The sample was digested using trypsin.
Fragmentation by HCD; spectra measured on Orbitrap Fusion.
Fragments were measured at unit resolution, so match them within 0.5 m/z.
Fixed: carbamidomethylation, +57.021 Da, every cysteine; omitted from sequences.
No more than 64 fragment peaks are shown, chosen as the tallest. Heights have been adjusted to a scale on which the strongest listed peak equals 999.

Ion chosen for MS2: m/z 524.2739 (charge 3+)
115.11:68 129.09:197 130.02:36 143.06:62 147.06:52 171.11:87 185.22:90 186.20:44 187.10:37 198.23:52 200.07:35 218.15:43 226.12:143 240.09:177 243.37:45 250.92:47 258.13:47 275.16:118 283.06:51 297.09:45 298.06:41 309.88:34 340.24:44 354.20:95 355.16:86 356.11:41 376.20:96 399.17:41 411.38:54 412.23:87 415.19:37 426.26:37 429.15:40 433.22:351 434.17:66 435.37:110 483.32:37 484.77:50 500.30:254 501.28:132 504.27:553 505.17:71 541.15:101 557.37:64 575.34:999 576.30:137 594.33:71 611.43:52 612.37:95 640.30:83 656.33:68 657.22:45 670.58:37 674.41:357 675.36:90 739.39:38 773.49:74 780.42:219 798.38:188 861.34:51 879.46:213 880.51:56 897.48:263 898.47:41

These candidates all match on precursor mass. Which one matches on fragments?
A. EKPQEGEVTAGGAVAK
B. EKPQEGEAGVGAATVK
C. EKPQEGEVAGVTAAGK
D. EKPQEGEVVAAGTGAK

Result: D, EKPQEGEVVAAGTGAK. In terms of matched b and y ions, the counts are 12 for A, 10 for B, 13 for C and 17 for D.

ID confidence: 99%
Assignments: 147.06: y1 | 218.15: y2 | 275.16: y3 | 376.20: y4 | 433.22: y5 | 504.27: y6 | 575.34: y7 | 674.41: y8 | 773.49: y9 | 483.32: b4 | 612.37: b5 | 798.38: b7 | 897.48: b8 | 129.09: y1-H2O | 415.19: y5-H2O | 557.37: y7-H2O | 656.33: y8-H2O | 240.09: b2-H2O | 594.33: b5-H2O | 780.42: b7-H2O | 879.46: b8-H2O | 640.30: b13-NH3++ or b13-H2O++ | 434.17: y5 13C | 505.17: y6 13C | 576.30: y7 13C | 675.36: y8 13C | 880.51: b8-H2O 13C | 898.47: b8 13C